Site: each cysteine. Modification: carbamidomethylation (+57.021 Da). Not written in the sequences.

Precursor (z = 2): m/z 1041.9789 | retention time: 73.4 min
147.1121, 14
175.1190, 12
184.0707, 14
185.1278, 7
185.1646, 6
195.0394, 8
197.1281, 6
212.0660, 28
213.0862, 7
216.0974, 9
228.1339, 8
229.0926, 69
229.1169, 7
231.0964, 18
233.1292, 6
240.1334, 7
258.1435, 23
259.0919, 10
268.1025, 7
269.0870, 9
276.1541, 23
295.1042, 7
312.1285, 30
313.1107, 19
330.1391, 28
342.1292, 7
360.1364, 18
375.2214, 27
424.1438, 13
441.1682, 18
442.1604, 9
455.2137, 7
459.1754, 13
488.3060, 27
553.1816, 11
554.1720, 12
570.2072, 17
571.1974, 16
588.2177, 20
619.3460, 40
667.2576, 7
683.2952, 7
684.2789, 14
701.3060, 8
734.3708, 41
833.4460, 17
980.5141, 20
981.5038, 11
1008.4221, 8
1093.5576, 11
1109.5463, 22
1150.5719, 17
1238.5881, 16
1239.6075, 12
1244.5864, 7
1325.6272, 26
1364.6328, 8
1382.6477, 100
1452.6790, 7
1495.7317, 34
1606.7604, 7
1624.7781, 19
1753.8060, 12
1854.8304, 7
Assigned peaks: 1382.6477 -> y12+, 229.0926 -> b2+, 734.3708 -> y6+, 619.3460 -> y5+, 1495.7317 -> y13+, 312.1285 -> b3-H2O+, 330.1391 -> b3+, 212.0660 -> b2-NH3+, 488.3060 -> y4+, 375.2214 -> y3+, 1325.6272 -> y11+, 276.1541 -> y2+, 258.1435 -> y2-H2O+, 1109.5463 -> y9+, 588.2177 -> b5+, 980.5141 -> y8+, 1624.7781 -> y14+, 313.1107 -> b3-NH3+, 360.1364 -> TEE internal, 231.0964 -> TE internal, 441.1682 -> b4-H2O+, 833.4460 -> y7+, 570.2072 -> b5-H2O+, 1238.5881 -> y10+, 571.1974 -> b5-NH3+, 684.2789 -> b6-NH3+, 147.1121 -> y1+, 459.1754 -> b4+, 1753.8060 -> y15+, 259.0919 -> EE internal, 442.1604 -> b4-NH3+, 216.0974 -> NT internal, 1364.6328 -> y12-H2O+, 701.3060 -> b6+, 342.1292 -> TEE-H2O internal, 683.2952 -> b6-H2O+, 1606.7604 -> y14-H2O+, 229.1169 -> VE internal, 213.0862 -> TE-H2O internal
Ranked matches:
1) NNTEELGSEEFVDMLVEK: 99%
Chemical formula: C88H139N21O35S; Precursor mass error: -1.5 ppm; Intensity explained: 79%; Cleavages seen: 16 of 17; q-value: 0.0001; Neutral mass: 2081.943 Da; Residues the ladder does not order: none

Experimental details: Source organism: Moorella thermoacetica ATCC 39073. Sample details: strain: ATCC 39073; material: spores; treatment: sporulation at 55 °C; medium: meat liver agar; extract: total spore protein extract. Proteins were cut into peptides with trypsin. Spectra from Exactive Plus, fragmentation method HCD.